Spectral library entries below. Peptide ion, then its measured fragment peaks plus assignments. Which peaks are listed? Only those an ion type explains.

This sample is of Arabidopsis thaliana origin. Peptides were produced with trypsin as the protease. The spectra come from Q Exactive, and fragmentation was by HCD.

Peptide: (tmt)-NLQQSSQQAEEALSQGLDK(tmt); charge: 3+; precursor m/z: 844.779
(230.169, 100) whole tag
(330.133, 9) internal AEE
(376.275, 71) y1
(457.297, 10) b2
(491.301, 33) y2
(585.355, 32) b3
(604.378, 25) y3
(661.405, 60) y4
(713.413, 37) b4
(772.444, 18) y5-NH3
(789.464, 16) y5
(800.448, 27) b5
(876.492, 43) y6
(877.509, 20) y6 isotope
(887.477, 26) b6
(989.584, 15) y7
(1015.533, 24) b7
(1143.589, 20) b8
(1214.642, 18) b9
P(correct): 99%

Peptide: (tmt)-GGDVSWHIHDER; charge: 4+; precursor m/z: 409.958
(110.072, 55) imm H
(112.088, 3) imm R-NH3
(159.092, 20) imm W
(175.120, 18) y1
(223.155, 15) internal HI-CO
(230.172, 9) whole tag
(251.152, 11) internal HI
(253.093, 4) internal HD
(278.628, 4) y4 2+
(287.194, 5) b1
(304.163, 55) y2
(316.220, 5) a2
(324.148, 6) internal WH
(335.173, 4) y5 2+
(344.214, 20) b2
(403.699, 18) y6 2+
(419.189, 7) y3
(459.242, 100) b3
(503.246, 3) internal HIHD
(540.253, 3) y8 2+
(556.249, 24) y4
(558.310, 9) b4
(669.334, 25) y5
P(correct): 90%

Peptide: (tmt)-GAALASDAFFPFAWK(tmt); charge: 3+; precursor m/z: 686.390
(120.082, 100) imm F
(159.094, 5) imm W
(203.070, 3) internal SD
(217.137, 24) internal FP-CO
(230.173, 19) whole tag
(245.132, 16) internal FP
(256.095, 6) internal ASD-H2O
(274.106, 5) internal ASD
(316.170, 8) internal PFA
(358.235, 4) b2
(376.281, 33) y1
(401.276, 2) a3
(429.272, 12) b3
(439.266, 5) y5 2+
(514.363, 3) a4
(542.358, 34) b4
(562.363, 33) y2
(585.396, 2) a5
(613.396, 16) b5
(633.401, 31) y3
(682.419, 2) b6-H2O
(700.434, 5) b6
(780.472, 18) y4
(797.452, 2) b7-H2O
(815.458, 46) b7
(858.499, 4) a8
(877.527, 34) y5
(886.495, 41) b8
(1005.567, 8) a9
(1024.596, 4) y6
(1033.565, 17) b9
(1152.652, 2) a10
(1180.641, 3) b10
P(correct): 99%

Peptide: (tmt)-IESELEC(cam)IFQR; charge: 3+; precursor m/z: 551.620
(120.080, 70) imm F
(133.043, 25) imm C(cam)
(175.118, 53) y1
(230.170, 48) whole tag
(246.127, 20) internal C(cam)I-CO
(274.121, 13) internal C(cam)I
(286.148, 17) y2-NH3
(303.176, 18) y2
(343.253, 26) b1
(450.243, 60) y3
(472.293, 19) b2
(541.319, 16) b3-H2O
(559.327, 32) b3
(563.328, 38) y4
(660.379, 44) a4
(688.370, 100) b4
(723.362, 46) y5
(724.356, 15) y5 isotope
(801.453, 30) b5
(852.405, 31) y6
P(correct): 99%

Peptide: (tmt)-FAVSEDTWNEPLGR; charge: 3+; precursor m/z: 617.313
(112.087, 3) imm R-NH3
(120.080, 12) imm F
(158.092, 6) y1-NH3
(159.091, 100) imm W
(175.118, 16) y1
(183.149, 8) internal PL-CO
(189.087, 6) internal SE-CO
(199.071, 5) internal SE-H2O
(211.144, 8) internal PL
(215.112, 5) y2-NH3
(216.097, 4) internal NE-CO
(217.082, 8) internal SE
(221.641, 5) y4 2+
(226.082, 3) internal NE-H2O
(230.169, 34) whole tag
(232.139, 14) y2
(244.093, 5) internal NE
(328.192, 3) y3-NH3
(332.107, 6) internal SED
(345.224, 5) y3
(349.243, 4) a1
(377.234, 13) b1
(420.280, 6) a2
(425.246, 11) y4-NH3
(442.275, 65) y4
(448.273, 36) b2
(519.343, 6) a3
(547.342, 44) b3
(553.311, 6) y5-H2O
(571.314, 17) y5
(634.375, 17) b4
(668.336, 11) y6-NH3
(685.359, 48) y6
(735.430, 5) a5
(763.409, 14) b5
(854.417, 5) y7-NH3
(871.440, 14) y7
(878.441, 51) b6
(951.498, 6) a7
(961.476, 12) b7-H2O
(962.494, 5) b7-H2O isotope
(972.483, 3) y8
(979.489, 13) b7
P(correct): 99%

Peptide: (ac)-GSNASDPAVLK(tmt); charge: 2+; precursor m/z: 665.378
(159.077, 5) a2
(187.073, 9) b2
(230.171, 100) whole tag
(268.166, 7) internal PAV
(273.121, 7) a3
(283.105, 29) b3-H2O
(301.115, 41) b3
(372.153, 27) b4
(376.277, 70) y1
(378.765, 10) y5 2+
(489.362, 59) y2
(588.428, 19) y3
(659.468, 11) y4
(756.522, 72) y5
(871.540, 11) y6
(958.592, 6) y7
P(correct): 99%